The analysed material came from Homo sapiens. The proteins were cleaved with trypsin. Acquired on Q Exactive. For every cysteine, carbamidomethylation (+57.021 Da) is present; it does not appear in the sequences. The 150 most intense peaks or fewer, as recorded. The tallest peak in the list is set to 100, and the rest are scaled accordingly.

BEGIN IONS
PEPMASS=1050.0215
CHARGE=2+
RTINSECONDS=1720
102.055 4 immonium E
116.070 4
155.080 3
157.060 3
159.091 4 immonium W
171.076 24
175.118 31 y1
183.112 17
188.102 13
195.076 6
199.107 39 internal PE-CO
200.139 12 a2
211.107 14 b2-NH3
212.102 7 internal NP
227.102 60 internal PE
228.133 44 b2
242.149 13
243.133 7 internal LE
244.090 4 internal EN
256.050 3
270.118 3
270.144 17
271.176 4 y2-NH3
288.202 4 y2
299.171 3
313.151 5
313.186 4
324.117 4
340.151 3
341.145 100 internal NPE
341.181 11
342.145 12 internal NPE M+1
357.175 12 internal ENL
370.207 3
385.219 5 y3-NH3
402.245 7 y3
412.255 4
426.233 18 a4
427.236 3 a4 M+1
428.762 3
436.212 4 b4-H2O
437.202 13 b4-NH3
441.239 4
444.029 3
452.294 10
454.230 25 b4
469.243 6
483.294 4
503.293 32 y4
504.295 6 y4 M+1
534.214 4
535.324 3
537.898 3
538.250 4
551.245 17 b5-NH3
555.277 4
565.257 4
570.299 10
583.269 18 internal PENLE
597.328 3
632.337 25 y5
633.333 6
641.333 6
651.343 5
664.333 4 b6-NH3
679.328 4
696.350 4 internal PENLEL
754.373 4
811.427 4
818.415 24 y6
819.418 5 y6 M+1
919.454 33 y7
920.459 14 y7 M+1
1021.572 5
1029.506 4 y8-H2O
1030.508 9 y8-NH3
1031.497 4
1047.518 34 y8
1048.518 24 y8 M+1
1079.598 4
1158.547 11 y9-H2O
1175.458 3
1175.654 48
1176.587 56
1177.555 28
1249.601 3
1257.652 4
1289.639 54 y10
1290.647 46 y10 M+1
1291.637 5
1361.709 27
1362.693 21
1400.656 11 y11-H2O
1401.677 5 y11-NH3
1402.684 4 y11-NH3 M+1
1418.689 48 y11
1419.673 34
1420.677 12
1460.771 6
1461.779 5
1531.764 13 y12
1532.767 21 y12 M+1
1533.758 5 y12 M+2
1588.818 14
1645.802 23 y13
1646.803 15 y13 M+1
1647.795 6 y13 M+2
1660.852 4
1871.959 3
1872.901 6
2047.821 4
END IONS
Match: LNPENLELEQTWETNIR, 0.99
Calculated mass: 2098.0331 Da | Precursor mass error: -2.2 ppm | Matched intensity: 64% | Source protein: Myocilin (MYOC, Q99972) | Residues: 406-422 | Order not shown by the fragments: L1-N2, P3-E4, L8-E9